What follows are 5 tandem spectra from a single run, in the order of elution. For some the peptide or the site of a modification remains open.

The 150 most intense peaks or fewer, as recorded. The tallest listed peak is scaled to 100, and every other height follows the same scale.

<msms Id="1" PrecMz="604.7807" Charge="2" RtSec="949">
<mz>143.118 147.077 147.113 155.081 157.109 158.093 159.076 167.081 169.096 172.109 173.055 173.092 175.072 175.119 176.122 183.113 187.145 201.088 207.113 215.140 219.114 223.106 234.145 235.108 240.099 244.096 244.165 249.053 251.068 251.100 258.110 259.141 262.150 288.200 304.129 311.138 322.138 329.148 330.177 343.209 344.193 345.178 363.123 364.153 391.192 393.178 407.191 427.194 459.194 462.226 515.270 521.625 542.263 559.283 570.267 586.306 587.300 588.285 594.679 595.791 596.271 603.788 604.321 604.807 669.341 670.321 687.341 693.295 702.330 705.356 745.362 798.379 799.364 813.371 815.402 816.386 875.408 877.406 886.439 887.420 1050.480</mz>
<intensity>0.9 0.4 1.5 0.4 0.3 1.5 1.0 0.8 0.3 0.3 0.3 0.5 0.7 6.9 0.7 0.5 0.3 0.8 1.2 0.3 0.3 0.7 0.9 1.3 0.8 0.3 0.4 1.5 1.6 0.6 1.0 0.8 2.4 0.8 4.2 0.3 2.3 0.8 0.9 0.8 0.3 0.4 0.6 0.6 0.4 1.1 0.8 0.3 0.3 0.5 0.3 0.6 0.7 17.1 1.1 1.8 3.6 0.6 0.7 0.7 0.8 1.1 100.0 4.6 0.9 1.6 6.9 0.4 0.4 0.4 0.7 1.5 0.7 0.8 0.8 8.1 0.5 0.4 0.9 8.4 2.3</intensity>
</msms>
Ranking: {"ASYAQ[Deamidated]QPAESR": "secure"}
Modifications: deamidation on Q5
What each peak is:
175.119: y1
262.150: y2
391.192: y3
462.226: y4
559.283: y5
687.341: y6
816.386: y7
887.420: y8
1050.480: y9
159.076: b2
322.138: b3
393.178: b4
157.109: y1-H2O
158.093: y1-NH3
542.263: y5-NH3
669.341: y6-H2O
670.321: y6-NH3
798.379: y7-H2O
799.364: y7-NH3
304.129: b3-H2O
596.271: precursor-NH3^2
169.096: PA internal
173.092: AQ[Deamidated]-CO internal
201.088: AQ[Deamidated] internal
207.113: YA-CO internal
223.106: SY-CO internal
235.108: YA internal
251.100: SY internal
258.110: Q[Deamidated]Q internal
329.148: AQ[Deamidated]Q internal
176.122: y1 13C

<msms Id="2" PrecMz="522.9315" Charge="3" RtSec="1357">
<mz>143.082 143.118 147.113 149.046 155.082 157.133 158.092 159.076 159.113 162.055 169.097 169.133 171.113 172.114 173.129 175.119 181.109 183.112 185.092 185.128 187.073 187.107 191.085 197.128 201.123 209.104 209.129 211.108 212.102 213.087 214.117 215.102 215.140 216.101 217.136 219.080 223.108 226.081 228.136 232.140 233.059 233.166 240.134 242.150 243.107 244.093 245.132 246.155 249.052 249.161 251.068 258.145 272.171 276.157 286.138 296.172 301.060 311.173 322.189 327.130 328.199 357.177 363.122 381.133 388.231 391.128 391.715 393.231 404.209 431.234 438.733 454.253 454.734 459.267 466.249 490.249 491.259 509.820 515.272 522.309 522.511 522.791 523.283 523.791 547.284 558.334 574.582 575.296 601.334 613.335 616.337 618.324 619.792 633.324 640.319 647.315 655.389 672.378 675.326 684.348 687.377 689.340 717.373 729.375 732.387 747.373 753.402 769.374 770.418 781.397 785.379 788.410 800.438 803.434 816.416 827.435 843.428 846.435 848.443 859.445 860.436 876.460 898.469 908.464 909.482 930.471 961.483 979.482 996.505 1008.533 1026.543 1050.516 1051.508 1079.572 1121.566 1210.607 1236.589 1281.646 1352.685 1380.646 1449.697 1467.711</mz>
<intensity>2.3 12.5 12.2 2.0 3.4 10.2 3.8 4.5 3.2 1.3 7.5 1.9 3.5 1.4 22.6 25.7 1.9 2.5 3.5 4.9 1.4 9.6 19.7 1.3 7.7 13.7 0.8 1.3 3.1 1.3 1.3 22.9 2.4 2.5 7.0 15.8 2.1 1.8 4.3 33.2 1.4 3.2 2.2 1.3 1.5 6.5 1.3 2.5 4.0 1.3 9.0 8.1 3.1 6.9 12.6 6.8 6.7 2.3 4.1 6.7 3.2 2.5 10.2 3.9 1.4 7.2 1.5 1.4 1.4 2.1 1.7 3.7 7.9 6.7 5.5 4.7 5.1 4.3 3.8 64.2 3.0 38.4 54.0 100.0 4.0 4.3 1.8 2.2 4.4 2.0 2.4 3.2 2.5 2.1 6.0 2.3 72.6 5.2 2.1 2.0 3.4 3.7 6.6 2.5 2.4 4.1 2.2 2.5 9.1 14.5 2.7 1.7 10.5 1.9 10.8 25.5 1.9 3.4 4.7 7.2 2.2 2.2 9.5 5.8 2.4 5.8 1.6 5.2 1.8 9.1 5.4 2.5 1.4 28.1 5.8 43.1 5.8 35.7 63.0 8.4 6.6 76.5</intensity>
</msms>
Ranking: {"VDAAMAARPHSIDGR": "secure"}
Modifications: none
What each peak is:
175.119: y1
232.140: y2
547.284: y5
684.348: y6
781.397: y7
1008.533: y9
1079.572: y10
1210.607: y11
1281.646: y12
1352.685: y13
1467.711: y14
215.102: b2
286.138: b3
357.177: b4
158.092: y1-NH3
1449.697: y14-H2O
187.107: a2
258.145: a3
143.082: AA internal
159.076: DA-CO internal
173.129: SI-CO internal
183.112: SI-H2O internal
187.073: DA internal
201.123: SI internal

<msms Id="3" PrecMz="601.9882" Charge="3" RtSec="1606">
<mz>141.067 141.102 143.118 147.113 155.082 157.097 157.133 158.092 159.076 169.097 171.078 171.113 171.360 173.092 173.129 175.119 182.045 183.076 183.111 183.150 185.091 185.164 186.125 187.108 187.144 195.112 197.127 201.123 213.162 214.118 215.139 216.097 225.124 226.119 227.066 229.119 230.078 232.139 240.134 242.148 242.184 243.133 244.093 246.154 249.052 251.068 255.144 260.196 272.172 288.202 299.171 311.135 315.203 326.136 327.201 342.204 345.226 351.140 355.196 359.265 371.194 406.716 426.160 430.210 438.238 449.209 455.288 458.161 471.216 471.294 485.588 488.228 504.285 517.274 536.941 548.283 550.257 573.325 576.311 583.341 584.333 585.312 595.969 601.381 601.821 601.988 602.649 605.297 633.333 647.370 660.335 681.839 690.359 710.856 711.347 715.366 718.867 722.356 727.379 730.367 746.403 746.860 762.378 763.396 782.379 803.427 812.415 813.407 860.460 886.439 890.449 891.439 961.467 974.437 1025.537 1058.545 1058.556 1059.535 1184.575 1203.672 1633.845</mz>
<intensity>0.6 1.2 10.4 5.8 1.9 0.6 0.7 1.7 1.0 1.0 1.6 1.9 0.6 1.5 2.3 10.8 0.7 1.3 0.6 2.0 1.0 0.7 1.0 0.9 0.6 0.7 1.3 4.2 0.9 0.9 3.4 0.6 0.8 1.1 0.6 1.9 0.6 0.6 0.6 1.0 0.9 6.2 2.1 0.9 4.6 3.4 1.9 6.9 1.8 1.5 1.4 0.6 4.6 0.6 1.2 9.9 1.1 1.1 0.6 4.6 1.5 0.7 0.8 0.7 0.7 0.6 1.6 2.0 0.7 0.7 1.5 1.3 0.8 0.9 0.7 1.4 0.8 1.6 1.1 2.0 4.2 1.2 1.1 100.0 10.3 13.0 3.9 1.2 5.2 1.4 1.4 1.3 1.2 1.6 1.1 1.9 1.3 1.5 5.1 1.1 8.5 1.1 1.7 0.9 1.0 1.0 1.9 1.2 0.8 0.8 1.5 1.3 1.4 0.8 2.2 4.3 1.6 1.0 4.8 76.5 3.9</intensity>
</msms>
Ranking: {"AVK[Methyl]ATFNPAQDK[Methyl]C[Carbamidomethyl]GIR": "probable"}
Modifications: methylation on K3, methylation on K12 and carbamidomethylation on C13
What each peak is:
175.119: y1
288.202: y2
345.226: y3
647.370: y5
762.378: y6
890.449: y7
1058.545: y9
660.335: y11^2
710.856: y12^2
1633.845: y14
171.113: b2
730.367: b13^2
158.092: y1-NH3
488.228: y4-NH3
1025.537: b10-NH3
143.118: a2
601.988: precursor^3

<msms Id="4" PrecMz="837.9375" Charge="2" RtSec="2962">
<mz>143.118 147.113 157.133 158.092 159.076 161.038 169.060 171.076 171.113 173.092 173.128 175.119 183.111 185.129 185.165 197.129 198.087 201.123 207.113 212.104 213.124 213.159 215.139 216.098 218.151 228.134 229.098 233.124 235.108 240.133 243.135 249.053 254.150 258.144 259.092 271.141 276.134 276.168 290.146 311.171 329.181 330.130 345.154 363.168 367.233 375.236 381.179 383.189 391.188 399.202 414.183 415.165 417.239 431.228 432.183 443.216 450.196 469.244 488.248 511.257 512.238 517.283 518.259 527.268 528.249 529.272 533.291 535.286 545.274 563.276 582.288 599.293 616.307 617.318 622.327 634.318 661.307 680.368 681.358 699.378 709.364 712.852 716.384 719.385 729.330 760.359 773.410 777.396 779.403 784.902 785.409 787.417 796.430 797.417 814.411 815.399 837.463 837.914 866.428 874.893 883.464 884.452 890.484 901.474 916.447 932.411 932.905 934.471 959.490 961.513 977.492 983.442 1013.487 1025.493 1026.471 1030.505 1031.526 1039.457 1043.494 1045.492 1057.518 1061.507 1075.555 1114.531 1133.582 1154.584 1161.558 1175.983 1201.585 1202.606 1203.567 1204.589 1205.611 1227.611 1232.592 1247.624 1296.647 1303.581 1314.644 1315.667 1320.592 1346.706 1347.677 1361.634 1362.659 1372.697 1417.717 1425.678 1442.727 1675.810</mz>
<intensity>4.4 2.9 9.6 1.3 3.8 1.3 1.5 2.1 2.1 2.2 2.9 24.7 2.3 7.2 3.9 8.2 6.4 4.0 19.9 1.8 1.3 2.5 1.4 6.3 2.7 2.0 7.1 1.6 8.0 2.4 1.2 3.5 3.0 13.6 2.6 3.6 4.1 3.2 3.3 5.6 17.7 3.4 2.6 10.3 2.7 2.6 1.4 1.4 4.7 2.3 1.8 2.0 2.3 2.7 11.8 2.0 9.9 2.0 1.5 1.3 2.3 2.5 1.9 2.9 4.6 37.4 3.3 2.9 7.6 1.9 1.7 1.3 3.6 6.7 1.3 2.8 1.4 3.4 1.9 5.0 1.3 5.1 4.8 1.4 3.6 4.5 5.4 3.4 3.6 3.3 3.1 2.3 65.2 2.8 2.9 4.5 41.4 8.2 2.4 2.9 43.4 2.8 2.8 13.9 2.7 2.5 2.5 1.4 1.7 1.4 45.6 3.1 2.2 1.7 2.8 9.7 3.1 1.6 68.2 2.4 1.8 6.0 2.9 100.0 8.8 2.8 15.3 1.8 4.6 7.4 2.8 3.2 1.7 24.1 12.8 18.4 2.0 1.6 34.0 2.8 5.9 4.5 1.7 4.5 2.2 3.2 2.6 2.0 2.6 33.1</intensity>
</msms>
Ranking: {"TGVAVNK[Formyl]PAEFTVDAK": "uncertain"}
What each peak is:
147.113: y1
218.151: y2
533.291: y5
977.492: y9
1133.582: y10
1247.624: y11
709.364: y13^2
787.417: y15^2
159.076: b2
258.144: b3
329.181: b4
201.123: y2-NH3
959.490: y9-H2O
240.133: b3-H2O
311.171: b4-H2O
681.358: b7-NH3
563.276: b11-NH3^2

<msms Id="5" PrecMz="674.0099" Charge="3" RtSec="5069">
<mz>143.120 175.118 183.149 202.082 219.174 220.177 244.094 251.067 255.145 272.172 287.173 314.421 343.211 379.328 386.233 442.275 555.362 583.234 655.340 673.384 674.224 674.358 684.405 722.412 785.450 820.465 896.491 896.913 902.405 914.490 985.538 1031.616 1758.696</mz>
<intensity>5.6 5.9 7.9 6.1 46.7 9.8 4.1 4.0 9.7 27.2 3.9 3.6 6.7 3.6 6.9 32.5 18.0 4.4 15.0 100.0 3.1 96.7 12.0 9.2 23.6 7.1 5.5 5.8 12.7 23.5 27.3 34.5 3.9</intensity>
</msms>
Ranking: {"ENLEDAFTIAETELGIPR as its M+2 isotope": "secure"}
Modifications: none
What each peak is:
175.118: y1
272.172: y2
442.275: y4
555.362: y5
684.405: y6
785.450: y7
914.490: y8
985.538: y9
244.094: b2
255.145: y2-NH3
896.491: y8-H2O
583.234: b5-H2O
902.405: b8-H2O

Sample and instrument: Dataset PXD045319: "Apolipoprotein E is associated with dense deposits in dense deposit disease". The sample material stems from Homo sapiens. Conditions of this sample: material: laser-microdissected glomeruli (FFPE kidney biopsy); clinical group: C3 glomerulonephritis. Peptides were generated by digestion with trypsin.